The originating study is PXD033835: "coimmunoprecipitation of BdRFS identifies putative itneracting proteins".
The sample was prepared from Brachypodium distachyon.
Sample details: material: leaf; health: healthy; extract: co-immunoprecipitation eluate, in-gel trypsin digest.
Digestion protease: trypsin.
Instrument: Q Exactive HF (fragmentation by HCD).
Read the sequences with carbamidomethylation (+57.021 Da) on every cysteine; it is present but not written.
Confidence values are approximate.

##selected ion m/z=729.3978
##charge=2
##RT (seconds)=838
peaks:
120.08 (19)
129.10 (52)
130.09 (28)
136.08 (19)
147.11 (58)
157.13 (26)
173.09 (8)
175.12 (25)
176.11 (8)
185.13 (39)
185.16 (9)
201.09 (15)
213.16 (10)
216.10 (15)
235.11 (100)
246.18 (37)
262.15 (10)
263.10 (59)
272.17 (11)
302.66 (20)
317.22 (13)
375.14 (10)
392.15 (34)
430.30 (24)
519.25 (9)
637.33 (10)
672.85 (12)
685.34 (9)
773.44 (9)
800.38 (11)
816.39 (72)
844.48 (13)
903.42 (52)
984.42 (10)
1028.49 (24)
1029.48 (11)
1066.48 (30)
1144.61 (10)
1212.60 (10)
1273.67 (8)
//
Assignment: IAEGDKADIDLAVK
Reliability: 0.99
Intensity explained: 41% | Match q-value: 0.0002
Ions assigned:
- 147.11: y1
- 129.10: y1-H2O
- 185.13: b2
- 246.18: y2
- 130.09: y1-NH3
- 157.13: a2
- 1028.49: b10
- 430.30: y4
- 844.48: y8
- 317.22: y3
- 672.85: y13++
- 800.38: b8
- 1144.61: y11
- 1212.60: b12
- 637.33: y12++
- 685.34: b7
- 773.44: y7
- 1273.67: y12
Further peaks fit a co-eluting peptide: DFEYSPEAQESR, charge 2, m/z 729.32; its peaks: y1 175.12, y2 262.15, b2 263.10, b3 392.15, y4 519.25, y7 816.39, y8 903.42, y9 1066.48